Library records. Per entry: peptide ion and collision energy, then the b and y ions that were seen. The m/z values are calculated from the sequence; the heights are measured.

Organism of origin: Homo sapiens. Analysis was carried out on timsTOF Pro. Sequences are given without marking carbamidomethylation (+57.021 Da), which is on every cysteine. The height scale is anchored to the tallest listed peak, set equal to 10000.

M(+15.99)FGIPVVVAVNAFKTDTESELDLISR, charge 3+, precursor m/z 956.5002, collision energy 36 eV
262.1510=7007 <y2>,295.1111=6064 <b2>,352.1326=9370 <b3>,465.2166=10000 <b4>,488.3191=1732 <y4>,
1202.1420=5039 <y22^2>

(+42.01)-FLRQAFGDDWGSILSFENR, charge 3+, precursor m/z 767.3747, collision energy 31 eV
283.1401=3188 <y4^2>,431.7321=3188 <b7^2>,489.2456=4631 <b8^2>,546.7591=6133 <b9^2>,565.2729=5015 <y4>,
662.3200=2861 <y11^2>,711.8255=2698 <b12^2>,719.8335=8882 <y12^2>,748.3442=245 <y13^2>,765.3890=927 <y6>,
768.3675=2671 <b13^2>,862.4570=6621 <b7>,868.4255=627 <b15^2>,977.4839=10000 <b8>,1092.5109=2371 <b9>

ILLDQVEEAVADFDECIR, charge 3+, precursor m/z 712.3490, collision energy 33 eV
227.1754=1892 <b2>,288.2030=1810 <y2>,340.2595=1703 <b3>,420.1895=4434 <y6^2>,448.2337=4189 <y3>,
455.2864=2460 <b4>,477.7029=4163 <y7^2>,513.2215=1081 <y8^2>,562.7557=2595 <y9^2>,577.2762=4946 <y4>,
583.3450=1973 <b5>,682.4134=1730 <b6>,692.3032=8838 <y5>,811.4560=1919 <b7>,839.3716=243 <y6>,
940.4986=8081 <b8>,954.3986=5244 <y7>,1011.5357=9785 <b9>,1025.4357=10000 <y8>,1110.6041=2162 <b10>,
1124.5040=2244 <y9>,1181.6412=2595 <b11>,1195.5413=4648 <y10>

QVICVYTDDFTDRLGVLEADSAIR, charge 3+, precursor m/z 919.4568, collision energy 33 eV
228.1343=10000 <b2>,341.2183=4448 <b3>,501.2490=2793 <b4>,572.3220=3970 <y11^2>,600.3174=3640 <b5>,
632.3362=2059 <y6>,650.3726=2683 <y12^2>,761.3788=2354 <y7>,763.3807=3530 <b6>,807.3669=5439 <b13^2>,
874.4629=368 <y8>,946.9711=5332 <y17^2>,973.5313=2059 <y9>,979.4553=2683 <b8>,997.4949=3787 <y18^2>,
998.4958=3418 <b17^2>,1063.0172=1875 <b18^2>,1079.0266=2316 <y19^2>,1098.5358=1177 <b19^2>,1128.5608=3052 <y20^2>,
1208.5760=4192 <y21^2>,1265.1182=2463 <y22^2>,1314.6523=2979 <y23^2>

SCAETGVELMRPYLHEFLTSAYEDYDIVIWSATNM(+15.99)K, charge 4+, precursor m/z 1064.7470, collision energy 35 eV
408.1911=7578 <y3>,427.1973=6094 <y7^2>,483.7393=9219 <y8^2>,509.2388=6094 <y4>,580.2759=10000 <y5>,
667.3079=7109 <y6>,966.4713=2734 <y8>,1065.5398=7891 <y9>,1067.5084=3828 <b18^2>,1234.5554=4922 <b11>,
1539.6785=6094 <b26^2>

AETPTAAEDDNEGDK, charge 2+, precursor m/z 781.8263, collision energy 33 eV
302.1347=4866 <b3>,399.1874=1621 <b4>,500.2351=5317 <b5>,562.2467=4866 <y5>,571.2722=10000 <b6>,
642.3093=8828 <b7>,677.2737=7026 <y6>,792.3006=6758 <y7>,921.3432=5674 <y8>,992.3803=5317 <y9>,
1001.4058=7930 <b10>,1164.4651=4143 <y11>,1261.5178=4685 <y12>

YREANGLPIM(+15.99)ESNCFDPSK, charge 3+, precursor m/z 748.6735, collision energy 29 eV
234.1448=1598 <y2>,320.1717=921 <b2>,331.1976=1410 <y3>,377.1654=4548 <y6^2>,402.7036=1936 <b7^2>,
434.1869=2462 <y7^2>,446.2245=1654 <y4>,451.2299=1296 <b8^2>,477.7029=1842 <y8^2>,507.7720=2368 <b9^2>,
520.2514=1053 <b4>,581.2897=3232 <b10^2>,593.2930=2424 <y5>,615.7419=2218 <y10^2>,634.2944=1484 <b5>,
672.2839=996 <y11^2>,689.3270=1842 <b12^2>,691.3158=3364 <b6>,720.8103=10000 <y12^2>,746.3484=1974 <b13^2>,
753.3236=1372 <y6>,777.3524=1334 <y13^2>,804.3999=4680 <b7>,805.8631=1936 <y14^2>,867.3665=1616 <y7>,
901.4526=226 <b8>,954.3986=959 <y8>,957.4114=902 <b16^2>,1014.5367=207 <b9>,1083.4412=1522 <y9>,
1230.4766=752 <y10>,1290.6147=1015 <b11>,1440.6134=2424 <y12>

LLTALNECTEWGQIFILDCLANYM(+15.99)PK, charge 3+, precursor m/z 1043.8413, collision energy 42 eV
244.1656=10000 <y2>,328.2231=4766 <b3>,391.2010=7881 <y3>,399.2602=3530 <b4>,506.7332=5059 <y8^2>,
512.3442=5352 <b5>,554.2643=3940 <y4>,626.3872=4883 <b6>,668.3073=4707 <y5>,739.3444=7295 <y6>,
750.8649=4119 <y12^2>,755.4298=3293 <b7>,852.4284=2235 <y7>,1012.4590=1941 <y8>,1016.5081=2529 <b9>,
1127.4860=2764 <y9>,1145.5507=3000 <b10>,1240.5701=3411 <y10>,1331.6300=3765 <b11>,1353.6542=3530 <y11>,
1500.7225=6411 <y12>

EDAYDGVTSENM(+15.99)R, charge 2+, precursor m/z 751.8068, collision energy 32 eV
316.1139=9082 <b3>,436.1973=9082 <y3>,479.1772=10000 <b4>,565.2399=5581 <y4>,594.2042=8833 <b5>,
651.2256=750 <b6>,652.2719=3501 <y5>,753.3196=5918 <y6>,851.3417=4250 <b8>,852.3880=5249 <y7>,
909.4095=7417 <y8>,1024.4364=3416 <y9>